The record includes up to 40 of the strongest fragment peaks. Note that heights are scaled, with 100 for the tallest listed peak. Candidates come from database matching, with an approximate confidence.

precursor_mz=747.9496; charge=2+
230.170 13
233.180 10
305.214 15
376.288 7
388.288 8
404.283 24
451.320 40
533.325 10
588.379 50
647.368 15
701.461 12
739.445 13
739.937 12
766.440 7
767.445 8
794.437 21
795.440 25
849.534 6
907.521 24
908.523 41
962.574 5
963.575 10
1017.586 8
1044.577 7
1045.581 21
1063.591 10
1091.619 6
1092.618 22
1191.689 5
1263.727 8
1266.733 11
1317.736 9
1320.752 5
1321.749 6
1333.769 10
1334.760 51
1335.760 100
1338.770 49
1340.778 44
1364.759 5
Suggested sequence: [TMTpro]-VENFIHK[TMTpro] - high
Monoisotopic mass: 1493.8851 Da
Precursor error: -0.3 ppm
Matched intensity: 32%
Cleavages seen: 6 of 6
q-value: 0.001
From protein: Phosphatidylinositol transfer protein alpha isoform (Pitpna, P53810)
Location: 210-216
Species: Mus musculus
Precursor neutral mass: 1493.885 Da
Order taken from the database: none
Matched peaks: 451.320 -> y1, 588.379 -> y2, 701.461 -> y3, 962.574 -> y5, 1091.619 -> y6, 404.283 -> b1, 533.325 -> b2, 647.368 -> b3, 794.437 -> b4, 907.521 -> b5, 1044.577 -> b6, 376.288 -> a1, 766.440 -> a4, 305.214 -> tag ion

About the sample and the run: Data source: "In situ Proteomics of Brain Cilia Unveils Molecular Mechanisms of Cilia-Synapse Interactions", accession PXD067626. The sample was sourced from Mus musculus. Conditions of this sample: extract: streptavidin-enriched biotinylated proteins; fraction: fraction 8. Digestion protease: trypsin. Fragmentation = HCD.